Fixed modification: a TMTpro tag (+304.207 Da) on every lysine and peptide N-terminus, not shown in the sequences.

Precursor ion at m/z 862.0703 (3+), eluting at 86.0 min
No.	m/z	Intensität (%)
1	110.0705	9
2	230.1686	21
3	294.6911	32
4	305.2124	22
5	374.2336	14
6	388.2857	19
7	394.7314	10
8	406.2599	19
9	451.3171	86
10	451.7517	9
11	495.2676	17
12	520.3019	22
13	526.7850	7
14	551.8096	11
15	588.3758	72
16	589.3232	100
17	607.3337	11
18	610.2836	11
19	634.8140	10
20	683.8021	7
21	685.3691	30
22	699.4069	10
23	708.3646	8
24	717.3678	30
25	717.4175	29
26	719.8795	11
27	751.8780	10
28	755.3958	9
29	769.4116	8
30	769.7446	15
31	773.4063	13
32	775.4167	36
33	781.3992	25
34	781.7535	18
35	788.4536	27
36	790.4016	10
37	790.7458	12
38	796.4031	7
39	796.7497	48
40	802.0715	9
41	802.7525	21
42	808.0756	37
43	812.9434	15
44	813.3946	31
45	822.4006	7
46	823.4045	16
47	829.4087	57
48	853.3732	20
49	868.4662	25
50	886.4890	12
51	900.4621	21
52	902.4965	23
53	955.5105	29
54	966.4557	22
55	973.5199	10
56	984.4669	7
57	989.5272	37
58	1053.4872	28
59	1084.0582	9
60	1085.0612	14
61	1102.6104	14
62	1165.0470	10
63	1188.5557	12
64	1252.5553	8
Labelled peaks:
| m/z | ion |
|---|---|
| 451.32 | y1 |
| 588.38 | y2 |
| 294.69 | y2++ |
| 717.42 | y3 |
| 788.45 | y4 |
| 394.73 | y4++ |
| 902.50 | y5 |
| 451.75 | y5++ |
| 989.53 | y6 |
| 495.27 | y6++ |
| 1102.61 | y7 |
| 551.81 | y7++ |
| 717.37 | y10++ |
| 406.26 | b1 |
| 520.30 | b2 |
| 984.47 | b6 |
| 699.41 | y3-H2O |
| 685.37 | y10-CH4SO++ |
| 708.36 | y10-H2O++ |
| 751.88 | y11-H3PO4++ |
| 900.46 | y14-H3PO4++ |
| 589.32 | b3-H3PO4 |
| 773.41 | b5-H3PO4 |
| 853.37 | b5-H2O |
| 886.49 | b6-H3PO4 |
| 966.46 | b6-H2O |
| 1053.49 | b7-H3PO4 |
| 829.41 | precursor-H3PO4+++ |
| 110.07 | Imm-H |
| 305.21 | tag ion |
Proposed sequence: TNS[Phospho]PSIS[Phospho]PSM[Oxidation]LSNAEHK
P(correct): 0.60
Other contenders: TNS[Phospho]PSISPS[Phospho]M[Oxidation]LSNAEHK - 0.35
Positional isomers that this scan does not fully resolve.
Neutral mass: 2583.189 Da

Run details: Recorded for this sample: fraction: 5. Peptides were produced with trypsin as the protease. Ions fragmented via HCD.